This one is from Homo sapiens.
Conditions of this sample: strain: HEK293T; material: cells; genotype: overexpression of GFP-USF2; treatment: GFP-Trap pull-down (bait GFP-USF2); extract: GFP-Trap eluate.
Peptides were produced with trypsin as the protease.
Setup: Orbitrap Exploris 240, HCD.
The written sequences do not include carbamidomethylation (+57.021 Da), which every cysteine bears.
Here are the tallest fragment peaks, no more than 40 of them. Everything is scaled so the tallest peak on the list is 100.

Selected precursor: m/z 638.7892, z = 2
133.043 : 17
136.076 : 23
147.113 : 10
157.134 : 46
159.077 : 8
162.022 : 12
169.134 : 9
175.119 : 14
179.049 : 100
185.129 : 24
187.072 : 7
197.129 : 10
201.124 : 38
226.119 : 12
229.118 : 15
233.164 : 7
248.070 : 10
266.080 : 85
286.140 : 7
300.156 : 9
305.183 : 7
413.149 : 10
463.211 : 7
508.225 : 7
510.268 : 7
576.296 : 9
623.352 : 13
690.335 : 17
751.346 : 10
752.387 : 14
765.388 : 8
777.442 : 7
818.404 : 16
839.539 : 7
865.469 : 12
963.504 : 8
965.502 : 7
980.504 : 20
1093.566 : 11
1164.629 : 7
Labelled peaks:
m/z 179.049: y1
m/z 266.080: y2
m/z 413.149: y3
m/z 751.346: b6
m/z 248.070: y2-H2O
m/z 508.225: y4-H2O
m/z 226.119: b2-H2O
m/z 133.043: C(cam) immonium
m/z 136.076: Y immonium
Peptide candidates:
1) DKYMNVLFSC (moderate, 80%)
2) none of these (very weak, 20%)
Observed mass: 1275.564 Da